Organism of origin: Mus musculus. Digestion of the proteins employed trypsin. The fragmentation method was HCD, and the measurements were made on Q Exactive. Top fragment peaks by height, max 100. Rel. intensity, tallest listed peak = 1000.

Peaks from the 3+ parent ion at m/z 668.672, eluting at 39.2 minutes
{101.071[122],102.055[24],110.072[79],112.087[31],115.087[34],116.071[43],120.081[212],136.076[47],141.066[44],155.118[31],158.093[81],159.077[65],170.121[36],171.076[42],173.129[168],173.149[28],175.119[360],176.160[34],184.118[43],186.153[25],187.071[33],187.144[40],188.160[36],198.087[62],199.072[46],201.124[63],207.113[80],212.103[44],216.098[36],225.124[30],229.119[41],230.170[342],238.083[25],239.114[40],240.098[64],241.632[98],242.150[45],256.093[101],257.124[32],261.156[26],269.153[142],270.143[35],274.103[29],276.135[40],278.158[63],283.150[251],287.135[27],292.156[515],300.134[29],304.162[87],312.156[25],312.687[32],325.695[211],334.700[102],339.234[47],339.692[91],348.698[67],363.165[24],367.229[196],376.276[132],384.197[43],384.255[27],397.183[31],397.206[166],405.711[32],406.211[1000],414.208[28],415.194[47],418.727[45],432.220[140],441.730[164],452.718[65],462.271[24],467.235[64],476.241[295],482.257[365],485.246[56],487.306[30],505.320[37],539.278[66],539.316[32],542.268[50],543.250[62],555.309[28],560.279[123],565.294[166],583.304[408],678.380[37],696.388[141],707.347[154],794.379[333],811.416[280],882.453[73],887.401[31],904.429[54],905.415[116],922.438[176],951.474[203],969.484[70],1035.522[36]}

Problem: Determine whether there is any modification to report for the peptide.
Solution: Yes, specifically a TMT 6/10/11-plex tag on the N-terminus.

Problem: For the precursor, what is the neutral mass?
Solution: Take the m/z, subtract 1.00728, multiply what remains by 3, and you get 2002.994 Da.

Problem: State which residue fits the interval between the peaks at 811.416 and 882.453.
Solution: The residue mass of alanine (A) is 71.037, which matches the gap of 71.037.

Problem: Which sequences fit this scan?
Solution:
1) [TMT6plex]-HDTLDASLQSFQQER 99%

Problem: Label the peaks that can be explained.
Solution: b5^2 406.211 | b3^2 292.156 | b3 583.304 | b2 482.257 | y1 175.119 | intact tag 230.170 | y6 794.379 | b7-H2O^2 476.241 | b5 811.416 | b3-H2O^2 283.150 | immonium F 120.081 | b7-H2O 951.474 | b1 367.229 | y7 922.438 | internal SL-CO 173.129 | b3-H2O 565.294 | b5-H2O^2 397.206 | b6^2 441.730 | y5 707.347 | b4 696.388 | y3 432.220 | y4 560.279 | immonium Q 101.071 | y7-NH3 905.415 | internal DAS-H2O 256.093 | b2^2 241.632 | b4-H2O^2 339.692 | y2 304.162 | y1-NH3 158.093 | immonium H 110.072 | b6 882.453 | b7 969.484 | b4^2 348.698 | y7-H2O^2 452.718 | internal AS 159.077 | internal SL 201.124 | y4-NH3 543.250 | internal QS-H2O 198.087 | b7^2 485.246 | y7-H2O 904.429 | y4-H2O 542.268 | a1 339.234 | y3-NH3 415.194 | internal LQ 242.150 | internal AS-H2O 141.066 | b1^2 184.118 | internal LD 229.119 | internal FQ 276.135 | b4-H2O 678.380 | y8 1035.522 | internal QS 216.098 | internal DA 187.071 | internal QQ 257.124 | immonium R-NH3 112.087 | internal DAS 274.103 | y3-H2O 414.208 | a3 555.309 | y2-NH3 287.135 | immonium E 102.055 | internal QSF 363.165

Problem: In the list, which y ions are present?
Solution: y1, y2, y3, y4, y5, y6, y7 and y8.

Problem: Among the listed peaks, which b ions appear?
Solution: b1, b2, b3, b4, b5, b6 and b7.

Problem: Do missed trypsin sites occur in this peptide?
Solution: No missed sites.